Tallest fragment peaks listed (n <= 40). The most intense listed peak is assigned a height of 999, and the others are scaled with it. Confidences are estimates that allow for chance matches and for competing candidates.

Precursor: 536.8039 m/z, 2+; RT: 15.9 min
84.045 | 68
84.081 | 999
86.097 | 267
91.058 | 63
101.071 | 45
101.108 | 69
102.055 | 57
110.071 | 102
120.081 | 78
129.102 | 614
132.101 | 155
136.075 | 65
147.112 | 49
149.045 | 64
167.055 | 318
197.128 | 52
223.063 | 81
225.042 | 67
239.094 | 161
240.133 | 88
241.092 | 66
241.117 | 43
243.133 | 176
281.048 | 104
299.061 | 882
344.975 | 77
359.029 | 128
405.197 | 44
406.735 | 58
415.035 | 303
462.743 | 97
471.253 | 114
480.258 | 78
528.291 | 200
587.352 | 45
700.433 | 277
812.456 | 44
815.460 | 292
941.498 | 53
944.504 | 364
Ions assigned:
ion	m/z
y(1)	132.101
y(5)	587.352
y(6)	700.433
y(7)	815.460
y(8)	944.504
b(7)	812.456
b(7)^2+	406.735
b(8)	941.498
b(8)^2+	471.253
y(2)-H2O	243.133
b(2)-H2O	240.133
b(2)-NH3	241.117
b(8)-NH3^2+	462.743
a(1)	101.108
precursor-NH3^2+	528.291
E-H2O immonium	84.045
K-NH3 immonium	84.081
L/I immonium	86.097
E immonium	102.055
Candidate: KEDIRAVEL
Confidence in the match: high, 99%
Theoretical neutral mass: 1071.5924 Da | Mass error: +0.8 ppm | Matched intensity: 50% | Bonds covered: 6 of 8 | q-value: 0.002 | Protein: Myotubularin-related protein 11 (MTMR11, A4FU01) | Location: 283-291 | Measured neutral mass: 1071.593 Da | Order not shown by the fragments: R5-V7

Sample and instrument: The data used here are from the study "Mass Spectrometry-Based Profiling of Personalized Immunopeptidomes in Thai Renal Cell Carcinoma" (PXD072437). The biological material was derived from Homo sapiens. Sample details: material: kidney tumour tissue; clinical group: renal cell carcinoma; extract: HLA class I immunopeptides (W6/32 immunoprecipitation); fraction: 2. The peptides went into the measurement without being digested by a protease. Measured on Q Exactive HF.